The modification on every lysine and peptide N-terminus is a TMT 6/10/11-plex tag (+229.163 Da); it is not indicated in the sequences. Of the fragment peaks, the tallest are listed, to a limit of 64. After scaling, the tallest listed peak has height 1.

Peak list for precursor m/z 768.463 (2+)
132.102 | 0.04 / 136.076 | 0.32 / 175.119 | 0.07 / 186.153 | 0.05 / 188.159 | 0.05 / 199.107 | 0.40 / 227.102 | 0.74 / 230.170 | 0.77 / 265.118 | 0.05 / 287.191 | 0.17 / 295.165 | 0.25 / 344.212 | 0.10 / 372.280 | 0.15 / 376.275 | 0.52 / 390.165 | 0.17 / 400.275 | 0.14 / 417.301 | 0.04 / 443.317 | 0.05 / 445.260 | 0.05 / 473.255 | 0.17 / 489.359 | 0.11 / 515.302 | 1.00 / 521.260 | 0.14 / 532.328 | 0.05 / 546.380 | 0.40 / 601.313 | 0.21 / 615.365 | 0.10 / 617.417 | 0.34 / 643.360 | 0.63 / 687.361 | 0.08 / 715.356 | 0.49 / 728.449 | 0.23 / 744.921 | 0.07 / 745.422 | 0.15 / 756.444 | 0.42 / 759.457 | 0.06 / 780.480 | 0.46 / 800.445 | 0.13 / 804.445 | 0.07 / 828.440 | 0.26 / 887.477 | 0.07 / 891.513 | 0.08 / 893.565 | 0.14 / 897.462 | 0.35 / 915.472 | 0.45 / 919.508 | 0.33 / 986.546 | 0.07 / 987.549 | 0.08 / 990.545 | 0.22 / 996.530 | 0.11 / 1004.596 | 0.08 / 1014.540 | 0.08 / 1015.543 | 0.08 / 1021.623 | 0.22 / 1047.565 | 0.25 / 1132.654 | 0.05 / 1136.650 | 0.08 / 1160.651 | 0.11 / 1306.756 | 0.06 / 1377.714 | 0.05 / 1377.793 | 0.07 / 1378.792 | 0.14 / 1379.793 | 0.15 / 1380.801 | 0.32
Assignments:
Imm-Y 136.076
intact tag 230.170
b1 287.191
a2 372.280
y1 376.275
b2 400.275
y2 489.359
b3 515.302
y3 546.380
a4 615.365
y4 617.417
b4 643.360
a5 728.449
b5 756.444
precursor-H2O²⁺ 759.457
y5 780.480
a6 891.513
y6 893.565
b6 919.508
b7 990.545
y7-NH3 1004.596
y7 1021.623
b8 1047.565
a9 1132.654
y8 1136.650
b9 1160.651
Rank 1: GLDQIYAGIK
Certainty: confident
Mods: only the fixed ones
Molecular formula: C65[13C]8H120N14[15N]2O19
Calculated mass: 1534.9125 Da
Cleavages seen: 9 of 9
Neutral mass: 1534.911 Da
Order taken from the database: none

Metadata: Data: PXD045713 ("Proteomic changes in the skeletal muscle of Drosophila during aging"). Source species: Drosophila melanogaster. The study asks how the skeletal muscle proteome of Drosophila changes with age, as part of work on the ubiquitin-conjugating enzyme UBE2D/eff in proteostasis. Thoraces from young (1-week) and old (8-week) male w1118 flies (5 biological replicates each) were TMT-labelled, pooled and fractionated, so every run holds all samples. Conditions of this sample: run type: fraction series; strain: w1118; material: thorax (skeletal muscle), male; mixed conditions: age 1 week and 8 weeks; fraction: 2. Protease for the digest: trypsin. Peptides were fragmented with HCD and the spectra were recorded on Orbitrap Fusion.